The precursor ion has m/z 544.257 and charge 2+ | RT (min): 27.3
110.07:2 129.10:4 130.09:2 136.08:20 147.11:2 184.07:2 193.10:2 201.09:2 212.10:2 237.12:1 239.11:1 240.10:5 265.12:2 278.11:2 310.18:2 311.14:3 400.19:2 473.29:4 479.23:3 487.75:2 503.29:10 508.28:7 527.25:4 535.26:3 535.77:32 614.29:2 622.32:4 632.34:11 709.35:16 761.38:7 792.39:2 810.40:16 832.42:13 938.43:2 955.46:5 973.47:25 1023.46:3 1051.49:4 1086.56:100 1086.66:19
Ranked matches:
1. GGYTSNPTYK	high
Modified residues: none
Molecular formula: C48H70N12O17
Calculated mass: 1086.4982 Da
Share of listed intensity explained: 30%
Source protein: Mitochondrial peptide methionine sulfoxide reductase (MSRA, Q9UJ68)
Order taken from the database: P7-T8
Fragment ions: 147.11: y1, 310.18: y2, 508.28: y4, 622.32: y5, 709.35: y6, 810.40: y7, 973.47: y8, 278.11: b3, 129.10: y1-H2O, 130.09: y1-NH3, 792.39: y7-H2O, 955.46: y8-H2O, 136.08: Imm-Y
Looks chimeric with: QQAEEGSARL, 2+, precursor 544.77. Ions: 503.29: y5, 632.34: y6, 761.38: y7, 832.42: y8

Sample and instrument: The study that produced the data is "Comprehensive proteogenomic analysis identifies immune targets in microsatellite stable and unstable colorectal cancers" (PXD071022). The sample material stems from Homo sapiens. Sample details: material: primary tumor tissue (colon); clinical group: gastrointestinal stromal tumor; extract: HLA class I peptides (W6/32 immunoprecipitation). The peptides under study were measured in the absence of a protease digestion step. MS used: Orbitrap Ascend.